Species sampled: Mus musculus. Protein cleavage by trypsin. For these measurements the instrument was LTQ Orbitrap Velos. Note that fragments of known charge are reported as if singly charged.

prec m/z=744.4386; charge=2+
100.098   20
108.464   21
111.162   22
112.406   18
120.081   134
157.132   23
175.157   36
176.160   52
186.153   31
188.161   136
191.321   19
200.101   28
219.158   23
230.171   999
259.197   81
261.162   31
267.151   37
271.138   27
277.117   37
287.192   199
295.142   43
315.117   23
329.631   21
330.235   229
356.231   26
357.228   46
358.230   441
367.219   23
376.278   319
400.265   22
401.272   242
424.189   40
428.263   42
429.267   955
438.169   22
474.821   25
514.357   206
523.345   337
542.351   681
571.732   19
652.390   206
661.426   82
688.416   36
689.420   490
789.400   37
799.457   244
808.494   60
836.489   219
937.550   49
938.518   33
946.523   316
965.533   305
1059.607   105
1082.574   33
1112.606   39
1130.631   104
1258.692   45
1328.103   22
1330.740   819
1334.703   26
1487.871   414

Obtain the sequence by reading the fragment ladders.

In neutral form, the 2+ precursor at m/z 744.4386 has a mass of 1486.863 Da.

y ladder (C-terminus first), start = water + proton (19.018):
y1 376.278: +357.260 = K(+229.16)
y2 523.345: +147.067 = F
y3 652.390: +129.045 = E
y4 799.457: +147.067 = F
y5 946.523: +147.066 = F
y6 1059.607: +113.084 = L/I
Step from the last y ion to MH+: 428.26 = possibly A + Q, after taking off the terminal +229.16

b ladder from the N-terminus, baseline proton = 1.007:
b1 287.192: +286.185 = G with the terminal +229.16
b2 358.230: +71.038 = A
b3 429.267: +71.037 = A
b4 542.351: +113.084 = L/I
b5 689.420: +147.069 = F
b6 836.489: +147.069 = F
b7 965.533: +129.044 = E
b8 1112.606: +147.073 = F
From the final b ion to the full peptide (MH+, water subtracted): 357.25 = K(+229.16)

Matched to [TMT6plex]-GAAIFFEFK[TMT6plex], 1486.859 Da calc. Caveat: nothing in these steps tells L from I.

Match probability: 0.99
Peak assignments: {"120.08": "immonium F", "230.17": "intact tag", "259.20": "a1", "261.16": "int(IF)", "277.12": "int(FE)", "287.19": "b1", "330.24": "a2", "358.23": "b2", "376.28": "y1", "401.27": "a3", "424.19": "int(FFE)", "429.27": "b3", "514.36": "a4", "523.35": "y2", "542.35": "b4", "652.39": "y3", "661.43": "a5", "689.42": "b5", "799.46": "y4", "808.49": "a6", "836.49": "b6", "946.52": "y5", "965.53": "b7", "1059.61": "y6", "1112.61": "b8", "1487.87": "parent"}